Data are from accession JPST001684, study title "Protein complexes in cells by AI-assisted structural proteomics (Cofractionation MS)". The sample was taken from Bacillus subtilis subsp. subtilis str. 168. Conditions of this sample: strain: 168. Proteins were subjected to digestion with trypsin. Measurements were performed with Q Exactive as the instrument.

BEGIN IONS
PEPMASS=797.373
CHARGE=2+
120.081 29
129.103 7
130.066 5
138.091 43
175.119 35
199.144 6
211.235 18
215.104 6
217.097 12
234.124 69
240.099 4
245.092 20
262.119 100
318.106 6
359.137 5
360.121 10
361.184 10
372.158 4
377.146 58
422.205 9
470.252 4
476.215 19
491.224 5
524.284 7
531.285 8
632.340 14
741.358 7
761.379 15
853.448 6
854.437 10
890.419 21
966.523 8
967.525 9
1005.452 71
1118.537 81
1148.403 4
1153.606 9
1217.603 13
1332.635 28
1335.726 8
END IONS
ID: NFDVLDEETGLADR
Match confidence: 99%
Also possible: none
Mods: none
Elemental formula: C67H104N18O27
Intensity explained: 76%
Bonds covered: 10 of 13
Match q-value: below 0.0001
Protein match: Alkyl hydroperoxide reductase C (ahpC, P80239)
Organism: Bacillus subtilis
Residues the ladder does not order: N1-F2, G10-L11, A12-D13
Labelled peaks:
175.119	y1+
361.184	y3+
531.285	y5+
632.340	y6+
761.379	y7+
890.419	y8+
1005.452	y9+
1118.537	y10+
1217.603	y11+
1332.635	y12+
262.119	b2+
377.146	b3+
476.215	b4+
245.092	b2-NH3+
359.137	b3-H2O+
360.121	b3-NH3+
234.124	a2+
215.104	int(DV)
120.081	immonium F